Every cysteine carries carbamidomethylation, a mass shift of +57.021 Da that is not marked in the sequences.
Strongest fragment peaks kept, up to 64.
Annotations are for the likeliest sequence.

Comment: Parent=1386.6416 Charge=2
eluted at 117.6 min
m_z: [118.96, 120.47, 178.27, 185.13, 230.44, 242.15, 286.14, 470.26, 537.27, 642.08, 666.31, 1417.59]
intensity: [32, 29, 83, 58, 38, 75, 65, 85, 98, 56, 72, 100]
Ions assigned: y4 = 537.27; y5 +E = 666.31; y11 = 1417.59; b2 +AL = 185.13; b3 +G = 242.15; b5 +ID = 470.26; internal GID = 286.14
Likeliest peptide: ALGIDINSIDLETENDETYENFEK (0.90)
Modified residues: none | Intensity explained: 70% | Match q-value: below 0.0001 | Precursor neutral mass: 2771.269 Da

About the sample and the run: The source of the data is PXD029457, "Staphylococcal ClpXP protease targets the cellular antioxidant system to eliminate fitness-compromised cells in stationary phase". This one is from Staphylococcus aureus. The study asks how Staphylococcus aureus maintains population fitness in stationary phase after growth with excess glucose, proposing that acetate-induced protein damage triggers ClpXP-dependent cell death by degrading antioxidant capacity. Proteomes of a clpP mutant and wild type were compared in stationary phase, with three biological replicates per group. Proteins were cut into peptides with trypsin. Spectra were acquired on Orbitrap Fusion Lumos.